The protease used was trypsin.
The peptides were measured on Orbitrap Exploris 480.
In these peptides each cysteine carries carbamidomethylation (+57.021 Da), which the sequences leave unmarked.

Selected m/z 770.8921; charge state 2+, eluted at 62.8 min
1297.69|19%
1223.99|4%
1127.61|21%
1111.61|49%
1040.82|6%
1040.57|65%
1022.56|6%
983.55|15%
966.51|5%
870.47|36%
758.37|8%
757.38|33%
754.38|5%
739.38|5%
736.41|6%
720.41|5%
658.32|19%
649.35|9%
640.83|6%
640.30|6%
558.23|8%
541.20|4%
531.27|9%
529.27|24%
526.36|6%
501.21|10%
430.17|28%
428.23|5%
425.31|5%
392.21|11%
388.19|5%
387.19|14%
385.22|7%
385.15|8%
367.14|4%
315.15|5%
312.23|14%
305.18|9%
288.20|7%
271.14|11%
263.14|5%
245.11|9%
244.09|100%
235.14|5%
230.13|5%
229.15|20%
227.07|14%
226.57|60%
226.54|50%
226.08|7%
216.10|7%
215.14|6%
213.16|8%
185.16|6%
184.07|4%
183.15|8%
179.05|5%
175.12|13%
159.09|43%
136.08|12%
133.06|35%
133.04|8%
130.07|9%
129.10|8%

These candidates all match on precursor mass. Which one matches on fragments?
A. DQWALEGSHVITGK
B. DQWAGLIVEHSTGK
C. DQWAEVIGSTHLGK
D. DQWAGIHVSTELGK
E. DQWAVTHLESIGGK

B - DQWAGLIVEHSTGK.

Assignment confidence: 99%
Ion assignments:
244.09  b2
1040.57  y10
1111.61  y11
159.09  Imm-W
870.47  y8
757.38  y7
430.17  b3
529.27  y5
658.32  y6
1297.69  y12
983.55  y9
227.07  b2-NH3
392.21  y4
501.21  b4
305.18  y3
649.35  y12(2+)
558.23  b5
129.10  y1-H2O
213.16  int. IV
226.08  b2-H2O
216.10  a2
640.83  y12-NH3(2+)
640.30  y6-H2O
1022.56  y10-H2O
185.16  int. IV-CO
428.23  int. WAGL
315.15  int. QW
739.38  y7-H2O
541.20  b5-NH3